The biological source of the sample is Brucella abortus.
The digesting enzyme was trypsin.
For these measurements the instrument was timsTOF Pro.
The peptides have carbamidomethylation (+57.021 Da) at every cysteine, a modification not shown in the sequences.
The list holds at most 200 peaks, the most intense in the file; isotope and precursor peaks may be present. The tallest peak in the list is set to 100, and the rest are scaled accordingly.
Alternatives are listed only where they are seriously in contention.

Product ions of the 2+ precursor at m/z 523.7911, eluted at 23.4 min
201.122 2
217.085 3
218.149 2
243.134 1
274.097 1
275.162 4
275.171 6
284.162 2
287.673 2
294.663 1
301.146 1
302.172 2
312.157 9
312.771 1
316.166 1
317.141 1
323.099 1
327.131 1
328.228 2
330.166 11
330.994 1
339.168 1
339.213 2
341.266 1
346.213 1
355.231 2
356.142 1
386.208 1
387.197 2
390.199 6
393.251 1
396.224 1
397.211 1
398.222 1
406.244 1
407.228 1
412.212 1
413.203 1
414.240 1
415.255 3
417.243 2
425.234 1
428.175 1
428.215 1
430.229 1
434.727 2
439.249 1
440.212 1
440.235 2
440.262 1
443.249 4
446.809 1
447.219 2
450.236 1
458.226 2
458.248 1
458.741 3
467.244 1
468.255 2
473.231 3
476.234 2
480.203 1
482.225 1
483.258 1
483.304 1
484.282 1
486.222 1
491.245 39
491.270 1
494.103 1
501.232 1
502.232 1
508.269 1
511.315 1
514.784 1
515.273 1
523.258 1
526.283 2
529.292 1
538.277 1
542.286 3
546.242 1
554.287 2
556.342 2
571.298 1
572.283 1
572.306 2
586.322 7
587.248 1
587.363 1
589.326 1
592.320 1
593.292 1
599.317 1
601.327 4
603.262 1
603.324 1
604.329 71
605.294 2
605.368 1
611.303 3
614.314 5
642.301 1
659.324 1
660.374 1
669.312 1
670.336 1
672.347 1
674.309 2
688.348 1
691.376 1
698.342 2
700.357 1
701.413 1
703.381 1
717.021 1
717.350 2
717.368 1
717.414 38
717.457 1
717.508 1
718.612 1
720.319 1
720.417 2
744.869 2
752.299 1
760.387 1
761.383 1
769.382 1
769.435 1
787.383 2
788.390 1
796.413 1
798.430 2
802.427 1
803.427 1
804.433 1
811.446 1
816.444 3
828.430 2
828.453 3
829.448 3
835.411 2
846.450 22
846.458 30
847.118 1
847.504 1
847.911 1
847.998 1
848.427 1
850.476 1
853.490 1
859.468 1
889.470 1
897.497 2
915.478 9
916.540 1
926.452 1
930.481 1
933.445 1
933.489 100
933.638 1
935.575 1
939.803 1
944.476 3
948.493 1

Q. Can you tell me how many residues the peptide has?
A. It has 10 residues.

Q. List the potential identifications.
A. ISEILTDGAK (prob. 99%)

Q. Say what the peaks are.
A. 933.489 (y9); 604.329 (y6); 491.245 (y5); 717.414 (y7); 846.458 (y8); 330.166 (b3); 312.157 (b3-18); 915.478 (y9-18); 586.322 (y6-18); 390.199 (y4); 275.171 (y3); 443.249 (b4); 828.453 (y8-18); 415.255 (a4); 473.231 (y5-18); 201.122 (b2); 302.172 (a3); 218.149 (y2); 515.273 (prec-17(2+)); 514.784 (prec-18(2+)); 243.134 (EI internal); 467.244 (y9(2+)); 458.248 (y9-18(2+)); 425.234 (b4-18)

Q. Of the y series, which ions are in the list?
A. y2, y3, y4, y5, y6, y7, y8 and y9.

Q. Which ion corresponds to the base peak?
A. That peak, m/z 933.489, is y9: the last 9 residues (SEILTDGAK), charge 1+.

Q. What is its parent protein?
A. Large ribosomal subunit protein bL21 (rplU, Q8VW57), residues 94 to 103.

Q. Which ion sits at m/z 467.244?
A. That's y9(2+) at m/z 467.244, in other words the last 9 residues (SEILTDGAK), charge 2+.